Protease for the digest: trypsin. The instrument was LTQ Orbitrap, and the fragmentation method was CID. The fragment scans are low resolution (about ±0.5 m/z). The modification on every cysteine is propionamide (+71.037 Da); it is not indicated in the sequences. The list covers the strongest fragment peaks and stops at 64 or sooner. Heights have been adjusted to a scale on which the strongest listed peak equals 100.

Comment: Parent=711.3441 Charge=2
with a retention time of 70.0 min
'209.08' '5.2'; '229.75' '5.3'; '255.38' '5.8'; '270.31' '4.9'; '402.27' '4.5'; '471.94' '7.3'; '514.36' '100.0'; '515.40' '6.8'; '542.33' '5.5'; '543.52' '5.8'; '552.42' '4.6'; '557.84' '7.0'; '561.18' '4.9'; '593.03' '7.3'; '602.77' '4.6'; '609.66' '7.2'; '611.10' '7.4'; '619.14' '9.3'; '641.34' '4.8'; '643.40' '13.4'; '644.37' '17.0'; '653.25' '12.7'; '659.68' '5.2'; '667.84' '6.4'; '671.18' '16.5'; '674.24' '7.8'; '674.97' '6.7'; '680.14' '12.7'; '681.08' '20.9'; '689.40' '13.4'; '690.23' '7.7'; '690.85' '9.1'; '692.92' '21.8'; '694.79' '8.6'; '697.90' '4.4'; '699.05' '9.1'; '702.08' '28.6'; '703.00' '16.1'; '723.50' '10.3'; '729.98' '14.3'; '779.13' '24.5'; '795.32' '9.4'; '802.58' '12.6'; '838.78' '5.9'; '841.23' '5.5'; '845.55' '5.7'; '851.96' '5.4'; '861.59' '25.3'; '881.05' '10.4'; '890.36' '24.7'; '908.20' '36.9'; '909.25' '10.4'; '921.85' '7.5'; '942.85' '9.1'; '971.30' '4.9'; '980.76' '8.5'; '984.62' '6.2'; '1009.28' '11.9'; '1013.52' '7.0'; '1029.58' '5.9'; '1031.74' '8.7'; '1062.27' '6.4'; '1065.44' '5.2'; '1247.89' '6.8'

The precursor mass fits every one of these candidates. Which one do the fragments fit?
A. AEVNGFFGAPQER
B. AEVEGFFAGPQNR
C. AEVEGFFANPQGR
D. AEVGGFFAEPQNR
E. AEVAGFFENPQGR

Answer: D

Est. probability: 0.99
Explained peaks:
514.36: y4
515.40: y4 iso1
543.52: b6-H2O
561.18: b6
643.40: y5
861.59: y7
890.36: b9-H2O
908.20: b9
909.25: b9 iso1
1065.44: y9